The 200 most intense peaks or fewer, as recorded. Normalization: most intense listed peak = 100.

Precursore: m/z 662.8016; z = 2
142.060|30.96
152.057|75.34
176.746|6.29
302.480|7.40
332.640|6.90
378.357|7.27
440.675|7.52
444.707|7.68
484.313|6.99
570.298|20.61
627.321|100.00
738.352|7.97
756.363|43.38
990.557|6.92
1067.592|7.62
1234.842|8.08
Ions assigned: {"570.30": "y6", "627.32": "y7", "756.36": "y8", "738.35": "y8-H2O"}
Putative peptide: (pyro)-QYFFEGPSGGPR (probable, 90%)
Modified residues: cyclisation to pyroglutamate on the N-terminus
Molecular formula: C62H81N15O18
Intensity explained: 49%
Cleavages seen: 3 of 11
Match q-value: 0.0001
Protein: CXXC-type zinc finger protein 1 (cfp-1, Q9XUE7)
Location: 200-211
Taxon: Caenorhabditis elegans
Neutral mass: 1323.589 Da
Stretches of unproven order: Q1-F4, P7-R12

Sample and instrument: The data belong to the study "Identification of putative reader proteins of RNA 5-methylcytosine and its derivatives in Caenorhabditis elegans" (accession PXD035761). The origin of the sample is Caenorhabditis elegans. Conditions of this sample: material: whole worm lysate, RNA bait pulldown; time: gravid adult; medium: NGM plates with E. coli HB101. Digestion was done with trypsin. Acquisition instrument: Q Exactive. Peaks come from MaxQuant's processed lists, in which most multiply charged fragments are given as 1+.